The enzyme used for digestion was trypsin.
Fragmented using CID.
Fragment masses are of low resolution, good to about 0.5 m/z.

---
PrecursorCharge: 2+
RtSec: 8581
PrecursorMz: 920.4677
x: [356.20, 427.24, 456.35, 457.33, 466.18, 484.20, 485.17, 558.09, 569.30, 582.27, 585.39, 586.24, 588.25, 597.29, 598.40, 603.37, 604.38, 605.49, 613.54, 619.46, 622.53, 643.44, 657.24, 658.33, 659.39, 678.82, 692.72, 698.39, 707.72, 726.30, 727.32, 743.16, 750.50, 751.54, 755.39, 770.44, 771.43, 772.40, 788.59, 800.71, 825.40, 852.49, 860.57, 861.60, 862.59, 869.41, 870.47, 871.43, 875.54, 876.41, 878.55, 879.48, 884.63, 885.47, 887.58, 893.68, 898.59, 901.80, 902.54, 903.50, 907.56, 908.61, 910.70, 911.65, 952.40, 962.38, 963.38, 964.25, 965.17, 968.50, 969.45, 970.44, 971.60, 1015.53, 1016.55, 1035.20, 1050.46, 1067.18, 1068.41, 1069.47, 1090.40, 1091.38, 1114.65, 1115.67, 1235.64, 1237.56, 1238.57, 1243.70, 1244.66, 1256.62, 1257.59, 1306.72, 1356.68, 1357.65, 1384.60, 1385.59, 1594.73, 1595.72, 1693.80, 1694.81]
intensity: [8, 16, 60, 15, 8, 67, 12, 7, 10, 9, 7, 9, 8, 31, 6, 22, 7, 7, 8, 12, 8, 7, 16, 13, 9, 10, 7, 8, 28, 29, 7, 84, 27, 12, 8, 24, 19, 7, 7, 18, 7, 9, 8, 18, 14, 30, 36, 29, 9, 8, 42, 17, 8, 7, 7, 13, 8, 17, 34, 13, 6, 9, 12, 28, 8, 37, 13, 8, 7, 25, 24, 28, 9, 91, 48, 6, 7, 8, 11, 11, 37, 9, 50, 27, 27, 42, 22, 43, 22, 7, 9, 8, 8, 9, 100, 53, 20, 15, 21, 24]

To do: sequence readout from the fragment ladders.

Neutral mass 1838.921 Da (precursor m/z 920.4677, 2+).

y-ion series, C-terminus onward, starting at 19.018 (water plus a proton):
y 456.35: +437.33 = a stretch that the mass alone does not identify
y 603.37: +147.02 = F
y 750.50: +147.13 = F
y 878.55: +128.05 = K/Q
y 1015.53: +136.98 = H
y 1114.65: +99.12 = V
y 1243.70: +129.05 = E
From: last y ion; to: whole peptide (MH+); difference: 596.23 = a stretch that the mass alone does not identify

b ladder (N-terminus first), start = proton (1.007):
b 356.20: +355.19 = a stretch that the mass alone does not identify
b 427.24: +71.04 = A
b 484.20: +56.96 = G
b 597.29: +113.09 = L/I
b 726.30: +129.01 = E
b 825.40: +99.10 = V
b 962.38: +136.98 = H
b 1090.40: +128.02 = K/Q
b 1237.56: +147.16 = F
b 1384.60: +147.04 = F
b 1594.73: +210.13 = a mass that would fit L/I + P
b 1693.80: +99.07 = V
MH+ minus water minus the last b ion: 128.12 = K/Q

The steps fix {355.19}AGLEVH(K/Q)FF{210.13}V(K/Q), where a mass stands for residues that they leave open. L = Leu or Ile.

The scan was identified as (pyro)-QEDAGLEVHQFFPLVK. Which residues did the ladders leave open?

The gap of 355.19 is (pyro)-QED, calculated 355.102.
The gap of 210.13 is PL, calculated 210.137.
Total: 1838.920 Da calculated, 1838.921 Da from the precursor.

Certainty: 0.99
Fragment ions:
b3 356.20
b4 427.24
y4 456.35
y4 iso1 457.33
b5-H2O 466.18
b5 484.20
b5 iso1 485.17
y9²⁺ 558.09
a6 569.30
y5-H2O 585.39
b6 597.29
b6 iso1 598.40
y5 603.37
y5 iso1 604.38
b11²⁺ 619.46
y10²⁺ 622.53
a7 or y12-H2O²⁺ 698.39
b7 726.30
b7 iso1 727.32
y13²⁺ 743.16
y6 750.50
y6 iso1 751.54
y14²⁺ 800.71
b8 825.40
y7-H2O 860.57
y7 878.55
y7 iso1 879.48
precursor-H2O²⁺ 911.65
b9 962.38
b9 iso1 963.38
y8 1015.53
y8 iso1 1016.55
b10 1090.40
b10 iso1 1091.38
y9 1114.65
y9 iso1 1115.67
b11 1237.56
b11 iso1 1238.57
y10 1243.70
y10 iso1 1244.66
b12 1384.60
b12 iso1 1385.59
b14 1594.73
b14 iso1 1595.72
b15 1693.80
b15 iso1 1694.81